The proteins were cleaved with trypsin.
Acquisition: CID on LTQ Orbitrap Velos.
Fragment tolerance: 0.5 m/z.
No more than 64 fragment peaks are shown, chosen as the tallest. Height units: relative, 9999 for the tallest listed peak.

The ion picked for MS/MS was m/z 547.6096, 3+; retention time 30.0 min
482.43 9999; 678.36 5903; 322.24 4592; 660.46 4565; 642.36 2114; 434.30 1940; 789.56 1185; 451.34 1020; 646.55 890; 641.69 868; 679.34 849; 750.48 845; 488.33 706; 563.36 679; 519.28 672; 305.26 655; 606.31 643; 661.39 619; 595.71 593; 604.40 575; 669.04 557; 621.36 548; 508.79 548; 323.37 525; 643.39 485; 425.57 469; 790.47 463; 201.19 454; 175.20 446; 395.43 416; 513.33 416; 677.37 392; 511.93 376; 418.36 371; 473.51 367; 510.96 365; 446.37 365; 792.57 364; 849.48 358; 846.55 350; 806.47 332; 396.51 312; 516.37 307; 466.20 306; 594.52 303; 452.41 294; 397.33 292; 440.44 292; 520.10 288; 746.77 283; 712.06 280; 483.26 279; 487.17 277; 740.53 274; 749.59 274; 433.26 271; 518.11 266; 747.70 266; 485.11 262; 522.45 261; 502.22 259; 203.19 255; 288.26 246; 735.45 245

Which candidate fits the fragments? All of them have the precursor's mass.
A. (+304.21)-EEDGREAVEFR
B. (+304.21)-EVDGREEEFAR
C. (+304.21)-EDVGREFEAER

Pick A, (+304.21)-EEDGREAVEFR.

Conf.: confident
Fragment annotation: y1 175.20, y2-NH3 305.26, y2 322.24, y3-H2O 433.26, b1 434.30, y3 451.34, y3+i 452.41, y8^2 482.43, b2 563.36, y5 621.36, b9^2 660.46, b3 678.36, b3+i 679.34, b4 735.45, y6 750.48